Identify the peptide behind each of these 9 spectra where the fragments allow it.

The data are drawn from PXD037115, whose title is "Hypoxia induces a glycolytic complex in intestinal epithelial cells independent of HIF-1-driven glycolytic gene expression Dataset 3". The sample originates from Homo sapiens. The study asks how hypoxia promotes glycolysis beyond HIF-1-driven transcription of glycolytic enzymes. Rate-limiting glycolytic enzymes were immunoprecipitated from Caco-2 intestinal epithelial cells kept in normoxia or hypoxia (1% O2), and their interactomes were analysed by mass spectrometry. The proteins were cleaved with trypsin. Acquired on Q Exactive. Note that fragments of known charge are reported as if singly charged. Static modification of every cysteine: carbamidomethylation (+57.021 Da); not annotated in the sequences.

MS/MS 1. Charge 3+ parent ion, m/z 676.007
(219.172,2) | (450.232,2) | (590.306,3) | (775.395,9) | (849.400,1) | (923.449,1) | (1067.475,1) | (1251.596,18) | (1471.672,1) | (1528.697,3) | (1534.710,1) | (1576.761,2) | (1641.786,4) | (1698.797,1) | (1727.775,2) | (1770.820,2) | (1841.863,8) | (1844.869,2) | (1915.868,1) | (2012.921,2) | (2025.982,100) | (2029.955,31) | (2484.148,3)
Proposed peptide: AIAELGIYPAVDPLDSTSR with a potassium ion in place of a proton (+37.956 Da); the site is not settled, about even, 40%
Fragment annotation:
(219.172,2) "?" | (450.232,2) "y4" | (590.306,3) "?" | (775.395,9) "y7" | (849.400,1) "?" | (923.449,1) "?" | (1067.475,1) "?" | (1251.596,18) "b12" | (1471.672,1) "y13" | (1528.697,3) "y14" | (1534.710,1) "?" | (1576.761,2) "b15" | (1641.786,4) "y15" | (1698.797,1) "?" | (1727.775,2) "?" | (1770.820,2) "y16" | (1841.863,8) "y17" | (1844.869,2) "?" | (1915.868,1) "?" | (2012.921,2) "?" | (2025.982,100) "prec" | (2029.955,31) "?" | (2484.148,3) "?"

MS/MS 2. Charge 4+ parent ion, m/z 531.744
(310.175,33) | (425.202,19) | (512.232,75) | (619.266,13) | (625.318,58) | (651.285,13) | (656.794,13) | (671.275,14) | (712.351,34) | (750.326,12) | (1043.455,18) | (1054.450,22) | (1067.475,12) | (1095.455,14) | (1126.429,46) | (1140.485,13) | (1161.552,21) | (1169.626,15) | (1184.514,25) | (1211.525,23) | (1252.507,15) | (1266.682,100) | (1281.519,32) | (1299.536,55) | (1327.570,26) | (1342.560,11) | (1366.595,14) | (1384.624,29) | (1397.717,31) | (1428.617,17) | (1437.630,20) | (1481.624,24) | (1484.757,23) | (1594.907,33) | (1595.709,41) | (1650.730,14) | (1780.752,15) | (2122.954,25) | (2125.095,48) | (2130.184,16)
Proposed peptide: ATAVMPDGQFKDISLSDYK plus a calcium ion in place of two protons (+37.947 Da), site not determined, highly likely, 90%
Fragment annotation:
(310.175,33) "y2" | (425.202,19) "y3" | (512.232,75) "y4" | (619.266,13) "?" | (625.318,58) "y5" | (651.285,13) "?" | (656.794,13) "?" | (671.275,14) "?" | (712.351,34) "y6" | (750.326,12) "b14 2+" | (1043.455,18) "?" | (1054.450,22) "?" | (1067.475,12) "?" | (1095.455,14) "?" | (1126.429,46) "?" | (1140.485,13) "?" | (1161.552,21) "?" | (1169.626,15) "?" | (1184.514,25) "b11" | (1211.525,23) "?" | (1252.507,15) "?" | (1266.682,100) "?" | (1281.519,32) "b12-H2O" | (1299.536,55) "b12" | (1327.570,26) "?" | (1342.560,11) "?" | (1366.595,14) "?" | (1384.624,29) "?" | (1397.717,31) "?" | (1428.617,17) "?" | (1437.630,20) "?" | (1481.624,24) "b14-H2O" | (1484.757,23) "?" | (1594.907,33) "?" | (1595.709,41) "b15-NH3" | (1650.730,14) "y14" | (1780.752,15) "?" | (2122.954,25) "?" | (2125.095,48) "?" | (2130.184,16) "?"

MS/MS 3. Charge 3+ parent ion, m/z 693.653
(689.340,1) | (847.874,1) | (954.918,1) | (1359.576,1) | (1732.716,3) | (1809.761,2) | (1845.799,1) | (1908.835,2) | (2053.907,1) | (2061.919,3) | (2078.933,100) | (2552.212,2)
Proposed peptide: GIVDQSQQAYQEAFEISK plus a potassium ion in place of a proton (+37.956 Da), site not determined, about even, 40%
Fragment annotation:
(689.340,1) "?" | (847.874,1) "y14 2+" | (954.918,1) "y16 2+" | (1359.576,1) "?" | (1732.716,3) "b15" | (1809.761,2) "y15" | (1845.799,1) "b16" | (1908.835,2) "y16" | (2053.907,1) "?" | (2061.919,3) "?" | (2078.933,100) "prec" | (2552.212,2) "?"

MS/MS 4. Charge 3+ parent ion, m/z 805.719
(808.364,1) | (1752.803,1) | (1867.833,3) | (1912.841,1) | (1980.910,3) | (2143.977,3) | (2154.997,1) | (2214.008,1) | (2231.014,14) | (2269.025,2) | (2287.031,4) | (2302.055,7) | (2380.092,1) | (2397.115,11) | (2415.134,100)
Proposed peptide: LASYLDKVQALEEANNDLENK with a potassium ion in place of a proton (+37.956 Da); the site is not settled, about even, 40%
Fragment annotation:
(808.364,1) "?" | (1752.803,1) "y15" | (1867.833,3) "y16" | (1912.841,1) "b17" | (1980.910,3) "y17" | (2143.977,3) "y18" | (2154.997,1) "b19" | (2214.008,1) "y19-NH3" | (2231.014,14) "y19" | (2269.025,2) "b20" | (2287.031,4) "?" | (2302.055,7) "y20" | (2380.092,1) "?" | (2397.115,11) "?" | (2415.134,100) "prec"

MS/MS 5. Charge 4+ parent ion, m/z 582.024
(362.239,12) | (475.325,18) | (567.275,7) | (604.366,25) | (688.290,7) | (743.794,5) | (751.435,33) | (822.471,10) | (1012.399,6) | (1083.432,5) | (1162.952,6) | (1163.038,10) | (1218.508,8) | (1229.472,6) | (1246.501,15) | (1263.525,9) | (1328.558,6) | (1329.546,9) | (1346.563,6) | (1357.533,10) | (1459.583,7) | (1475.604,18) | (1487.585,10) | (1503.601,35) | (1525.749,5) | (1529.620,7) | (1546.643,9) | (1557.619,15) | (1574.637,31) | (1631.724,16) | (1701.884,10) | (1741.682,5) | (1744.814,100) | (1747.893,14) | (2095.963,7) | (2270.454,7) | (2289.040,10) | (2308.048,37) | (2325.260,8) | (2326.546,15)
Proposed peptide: no reliable match

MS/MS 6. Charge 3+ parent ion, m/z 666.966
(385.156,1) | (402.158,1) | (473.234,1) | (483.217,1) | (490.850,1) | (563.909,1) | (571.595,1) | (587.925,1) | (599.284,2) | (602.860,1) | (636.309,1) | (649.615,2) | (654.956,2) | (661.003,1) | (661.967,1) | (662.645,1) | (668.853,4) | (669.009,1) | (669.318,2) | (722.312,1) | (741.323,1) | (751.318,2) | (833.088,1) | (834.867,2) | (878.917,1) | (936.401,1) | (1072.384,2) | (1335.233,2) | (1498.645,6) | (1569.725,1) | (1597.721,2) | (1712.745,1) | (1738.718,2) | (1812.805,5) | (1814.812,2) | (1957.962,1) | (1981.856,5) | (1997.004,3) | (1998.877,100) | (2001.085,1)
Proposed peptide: DATNVGDEGGFAPNILENK and a potassium ion in place of a proton (+37.956 Da), position not fixed by the fragments, about even, 40%
Fragment annotation:
(385.156,1) "?" | (402.158,1) "b4" | (473.234,1) "?" | (483.217,1) "b5-H2O" | (490.850,1) "?" | (563.909,1) "?" | (571.595,1) "?" | (587.925,1) "?" | (599.284,2) "?" | (602.860,1) "?" | (636.309,1) "y12-NH3 2+" | (649.615,2) "?" | (654.956,2) "?" | (661.003,1) "?" | (661.967,1) "?" | (662.645,1) "?" | (668.853,4) "?" | (669.009,1) "?" | (669.318,2) "?" | (722.312,1) "?" | (741.323,1) "y14-NH3 2+" | (751.318,2) "?" | (833.088,1) "?" | (834.867,2) "?" | (878.917,1) "?" | (936.401,1) "?" | (1072.384,2) "?" | (1335.233,2) "?" | (1498.645,6) "y14" | (1569.725,1) "?" | (1597.721,2) "y15" | (1712.745,1) "?" | (1738.718,2) "b17" | (1812.805,5) "y17" | (1814.812,2) "?" | (1957.962,1) "?" | (1981.856,5) "?" | (1997.004,3) "?" | (1998.877,100) "?" | (2001.085,1) "?"

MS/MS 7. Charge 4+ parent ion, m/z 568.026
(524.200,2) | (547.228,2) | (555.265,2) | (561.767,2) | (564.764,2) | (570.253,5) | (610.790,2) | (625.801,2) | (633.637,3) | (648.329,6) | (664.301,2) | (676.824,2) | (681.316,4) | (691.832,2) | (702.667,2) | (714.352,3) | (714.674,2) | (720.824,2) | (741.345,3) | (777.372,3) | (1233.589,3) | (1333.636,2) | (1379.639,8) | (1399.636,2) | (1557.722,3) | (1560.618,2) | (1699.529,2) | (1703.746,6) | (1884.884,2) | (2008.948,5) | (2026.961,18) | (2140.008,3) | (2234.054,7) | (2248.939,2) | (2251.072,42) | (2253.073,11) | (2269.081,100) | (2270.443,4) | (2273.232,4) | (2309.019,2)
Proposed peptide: ELQEVIALTSQELEESREK, carrying a calcium ion in place of two protons (+37.947 Da) at an undetermined site, about even, 40%
Fragment annotation:
(524.200,2) "?" | (547.228,2) "?" | (555.265,2) "?" | (561.767,2) "?" | (564.764,2) "?" | (570.253,5) "?" | (610.790,2) "?" | (625.801,2) "?" | (633.637,3) "y16 3+" | (648.329,6) "y5" | (664.301,2) "?" | (676.824,2) "?" | (681.316,4) "?" | (691.832,2) "?" | (702.667,2) "?" | (714.352,3) "?" | (714.674,2) "?" | (720.824,2) "?" | (741.345,3) "?" | (777.372,3) "y6" | (1233.589,3) "?" | (1333.636,2) "?" | (1379.639,8) "b12" | (1399.636,2) "?" | (1557.722,3) "?" | (1560.618,2) "?" | (1699.529,2) "?" | (1703.746,6) "?" | (1884.884,2) "?" | (2008.948,5) "y17-H2O" | (2026.961,18) "y17" | (2140.008,3) "?" | (2234.054,7) "?" | (2248.939,2) "?" | (2251.072,42) "?" | (2253.073,11) "?" | (2269.081,100) "prec" | (2270.443,4) "?" | (2273.232,4) "?" | (2309.019,2) "?"

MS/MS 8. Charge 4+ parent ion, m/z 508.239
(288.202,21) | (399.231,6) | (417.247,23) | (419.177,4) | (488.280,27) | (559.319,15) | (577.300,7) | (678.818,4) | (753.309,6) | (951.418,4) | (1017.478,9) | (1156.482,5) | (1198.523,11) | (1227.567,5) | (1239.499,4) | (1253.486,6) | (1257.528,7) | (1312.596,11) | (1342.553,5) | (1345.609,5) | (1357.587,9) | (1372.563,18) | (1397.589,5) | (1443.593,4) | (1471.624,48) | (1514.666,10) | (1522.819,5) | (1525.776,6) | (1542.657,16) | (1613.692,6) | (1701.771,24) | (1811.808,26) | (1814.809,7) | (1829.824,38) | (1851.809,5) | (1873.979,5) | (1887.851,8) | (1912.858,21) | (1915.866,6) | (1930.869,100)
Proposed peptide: VTQDELKEVFEDAAEIR + a calcium ion in place of two protons (+37.947 Da) (site open), highly likely, 90%
Fragment annotation:
(288.202,21) "y2" | (399.231,6) "y3-H2O" | (417.247,23) "y3" | (419.177,4) "?" | (488.280,27) "y4" | (559.319,15) "y5" | (577.300,7) "?" | (678.818,4) "?" | (753.309,6) "?" | (951.418,4) "?" | (1017.478,9) "?" | (1156.482,5) "?" | (1198.523,11) "?" | (1227.567,5) "b10" | (1239.499,4) "?" | (1253.486,6) "?" | (1257.528,7) "?" | (1312.596,11) "?" | (1342.553,5) "?" | (1345.609,5) "?" | (1357.587,9) "?" | (1372.563,18) "?" | (1397.589,5) "?" | (1443.593,4) "?" | (1471.624,48) "b12" | (1514.666,10) "a13" | (1522.819,5) "?" | (1525.776,6) "?" | (1542.657,16) "b13" | (1613.692,6) "b14" | (1701.771,24) "y14" | (1811.808,26) "y15-H2O" | (1814.809,7) "?" | (1829.824,38) "y15" | (1851.809,5) "?" | (1873.979,5) "?" | (1887.851,8) "?" | (1912.858,21) "y16-H2O" | (1915.866,6) "?" | (1930.869,100) "y16"

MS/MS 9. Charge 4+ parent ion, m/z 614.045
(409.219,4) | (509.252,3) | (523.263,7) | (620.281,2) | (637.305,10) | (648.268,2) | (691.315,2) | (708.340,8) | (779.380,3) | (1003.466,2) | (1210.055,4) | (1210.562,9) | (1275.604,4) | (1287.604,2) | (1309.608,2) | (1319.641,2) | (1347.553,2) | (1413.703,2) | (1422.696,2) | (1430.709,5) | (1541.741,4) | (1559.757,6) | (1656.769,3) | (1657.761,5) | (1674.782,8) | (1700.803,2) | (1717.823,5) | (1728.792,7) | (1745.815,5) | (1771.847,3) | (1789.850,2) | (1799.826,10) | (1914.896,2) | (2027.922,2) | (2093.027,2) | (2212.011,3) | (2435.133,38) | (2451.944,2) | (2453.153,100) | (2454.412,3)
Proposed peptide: QLFHPEQLITGKEDAANNYAR, carrying a potassium ion in place of a proton (+37.956 Da) at an undetermined site, highly likely, 90%
Fragment annotation:
(409.219,4) "y3" | (509.252,3) "b4-NH3" | (523.263,7) "y4" | (620.281,2) "y5-NH3" | (637.305,10) "y5" | (648.268,2) "?" | (691.315,2) "y6-NH3" | (708.340,8) "y6" | (779.380,3) "y7" | (1003.466,2) "?" | (1210.055,4) "?" | (1210.562,9) "?" | (1275.604,4) "?" | (1287.604,2) "?" | (1309.608,2) "y12" | (1319.641,2) "?" | (1347.553,2) "?" | (1413.703,2) "?" | (1422.696,2) "y13" | (1430.709,5) "b12" | (1541.741,4) "b13-H2O" | (1559.757,6) "b13" | (1656.769,3) "b14-H2O" | (1657.761,5) "b14-NH3" | (1674.782,8) "b14" | (1700.803,2) "?" | (1717.823,5) "a15" | (1728.792,7) "b15-NH3" | (1745.815,5) "b15" | (1771.847,3) "?" | (1789.850,2) "?" | (1799.826,10) "b16-NH3" | (1914.896,2) "?" | (2027.922,2) "b18-NH3" | (2093.027,2) "?" | (2212.011,3) "y19" | (2435.133,38) "?" | (2451.944,2) "?" | (2453.153,100) "prec" | (2454.412,3) "?"